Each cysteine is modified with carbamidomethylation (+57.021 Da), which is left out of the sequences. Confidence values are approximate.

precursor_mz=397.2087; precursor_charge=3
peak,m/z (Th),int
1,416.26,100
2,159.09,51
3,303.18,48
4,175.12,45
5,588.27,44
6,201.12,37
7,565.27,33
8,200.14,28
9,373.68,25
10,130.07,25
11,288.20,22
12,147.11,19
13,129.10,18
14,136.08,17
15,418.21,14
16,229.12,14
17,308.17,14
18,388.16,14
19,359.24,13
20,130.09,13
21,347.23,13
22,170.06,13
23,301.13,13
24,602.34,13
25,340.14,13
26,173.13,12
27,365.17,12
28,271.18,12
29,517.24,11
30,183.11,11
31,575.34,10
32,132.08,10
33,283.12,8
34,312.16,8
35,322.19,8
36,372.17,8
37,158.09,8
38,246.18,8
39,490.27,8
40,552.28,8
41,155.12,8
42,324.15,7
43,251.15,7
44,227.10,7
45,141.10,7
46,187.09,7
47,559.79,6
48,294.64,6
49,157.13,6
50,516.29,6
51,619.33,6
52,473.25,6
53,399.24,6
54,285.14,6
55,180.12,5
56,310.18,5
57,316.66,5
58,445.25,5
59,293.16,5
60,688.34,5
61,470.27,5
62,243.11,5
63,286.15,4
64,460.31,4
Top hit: ATRSGN(deam)WGALR
Estimated confidence: very strong, 98%
Alternative assignments: n/a
PTMs: deamidation on N6; Formula: C50H80N18O16; Backbone bonds with an ion: 7 of 10; Protein match: Phakinin (BFSP2, Q13515); Location: 144-154; Observed mass: 1188.604 Da; Residues the ladder does not order: T2-G5
Marked peaks: 158.09 y1-NH3, 159.09 immonium W, 175.12 y1, 180.12 y3(2+), 271.18 y2-NH3, 288.20 y2, 293.16 y5-NH3(2+), 294.64 b6(2+), 359.24 y3, 399.24 y4-NH3, 416.26 y4, 445.25 a5, 473.25 b5, 559.79 y10(2+), 588.27 b6, 602.34 y5

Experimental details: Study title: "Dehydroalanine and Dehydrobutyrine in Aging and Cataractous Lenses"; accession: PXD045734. The sample material stems from Homo sapiens. Sample details: material: lens fiber cells; extract: urea-insoluble fraction; lens region: cortex. The proteins were cleaved with trypsin. The instrument in this experiment was Q Exactive; ions were fragmented by HCD.